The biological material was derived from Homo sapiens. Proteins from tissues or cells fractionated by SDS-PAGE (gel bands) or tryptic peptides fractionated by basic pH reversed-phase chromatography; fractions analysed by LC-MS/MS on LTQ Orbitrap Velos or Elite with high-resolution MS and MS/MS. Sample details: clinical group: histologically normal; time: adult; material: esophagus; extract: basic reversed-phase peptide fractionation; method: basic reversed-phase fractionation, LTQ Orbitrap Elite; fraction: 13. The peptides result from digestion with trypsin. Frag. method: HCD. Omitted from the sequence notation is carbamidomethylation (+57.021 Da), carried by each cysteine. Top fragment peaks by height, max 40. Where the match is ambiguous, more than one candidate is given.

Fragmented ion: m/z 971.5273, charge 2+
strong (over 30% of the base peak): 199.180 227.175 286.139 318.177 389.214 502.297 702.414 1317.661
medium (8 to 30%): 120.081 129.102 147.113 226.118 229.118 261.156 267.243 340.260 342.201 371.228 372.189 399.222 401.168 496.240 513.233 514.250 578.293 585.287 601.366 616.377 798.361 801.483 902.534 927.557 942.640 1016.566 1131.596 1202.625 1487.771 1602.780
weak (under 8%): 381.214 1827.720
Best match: IILDGLDADNTVTVIAGNK
ID confidence: secure
Modifications: none | Chemical formula: C84H144N22O30 | Precursor mass error: -0.9 ppm | Bond coverage: 16 of 18 | Measured neutral mass: 1941.040 Da | Order taken from the database: G5-L6
Explained peaks:
| m/z | ion |
|---|---|
| 147.113 | y1 |
| 261.156 | y2 |
| 318.177 | y3 |
| 389.214 | y4 |
| 502.297 | y5 |
| 601.366 | y6 |
| 702.414 | y7 |
| 801.483 | y8 |
| 902.534 | y9 |
| 1016.566 | y10 |
| 1131.596 | y11 |
| 1202.625 | y12 |
| 1317.661 | y13 |
| 1487.771 | y15 |
| 1602.780 | y16 |
| 227.175 | b2 |
| 340.260 | b3 |
| 129.102 | y1-H2O |
| 372.189 | y4-NH3 |
| 199.180 | a2 |
| 229.118 | int. LD |
| 286.139 | int. LDG |
| 342.201 | int. ILD |
| 399.222 | int. ILDG |
| 401.168 | int. DGLD |